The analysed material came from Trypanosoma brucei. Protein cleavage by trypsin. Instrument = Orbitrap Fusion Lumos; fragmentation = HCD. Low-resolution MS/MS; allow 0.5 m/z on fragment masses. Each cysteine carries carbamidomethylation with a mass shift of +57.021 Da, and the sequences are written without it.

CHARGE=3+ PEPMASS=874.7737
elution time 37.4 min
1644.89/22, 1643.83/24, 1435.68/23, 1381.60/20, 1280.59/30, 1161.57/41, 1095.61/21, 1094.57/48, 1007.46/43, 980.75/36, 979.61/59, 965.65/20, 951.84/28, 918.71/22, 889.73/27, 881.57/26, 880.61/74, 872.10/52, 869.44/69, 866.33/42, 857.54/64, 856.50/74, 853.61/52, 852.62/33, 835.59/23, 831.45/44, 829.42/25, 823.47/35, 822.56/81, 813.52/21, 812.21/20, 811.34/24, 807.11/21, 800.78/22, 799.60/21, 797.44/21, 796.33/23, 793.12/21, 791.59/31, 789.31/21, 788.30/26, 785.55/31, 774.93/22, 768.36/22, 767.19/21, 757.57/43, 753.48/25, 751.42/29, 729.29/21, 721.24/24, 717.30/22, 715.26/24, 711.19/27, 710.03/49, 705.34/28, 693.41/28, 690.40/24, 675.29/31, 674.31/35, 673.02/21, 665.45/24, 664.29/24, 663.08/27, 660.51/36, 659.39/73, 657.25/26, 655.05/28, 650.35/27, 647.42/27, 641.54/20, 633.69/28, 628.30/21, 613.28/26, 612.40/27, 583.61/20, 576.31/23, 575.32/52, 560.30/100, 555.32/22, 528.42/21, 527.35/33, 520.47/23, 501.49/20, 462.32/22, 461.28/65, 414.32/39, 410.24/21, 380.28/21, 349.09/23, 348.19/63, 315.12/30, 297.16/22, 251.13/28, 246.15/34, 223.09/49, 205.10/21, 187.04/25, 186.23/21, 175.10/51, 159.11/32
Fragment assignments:
175.10: y1
555.32: b5
690.40: y18+++
710.03: y12++
751.42: b7
788.30: y7
796.33: b14++
822.56: y14++
853.61: b15++
872.10: y15++
880.61: b8
881.57: b8 13C
979.61: b9
980.75: b9 13C
1161.57: y10
1643.83: y14
1644.89: y14 13C
Peptide call: IRDGLPVEVPQEKEDEQTNVNGR
Confidence: 90%
Modified residues: none
Precursor error: -2.0 ppm
Explained intensity: 21%
Bonds covered: 10 of 22
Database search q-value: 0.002
Source protein: Uncharacterized protein (Tb09.160.5060, Q38EP6)
Residues: 157-179
Protein's organism: Trypanosoma brucei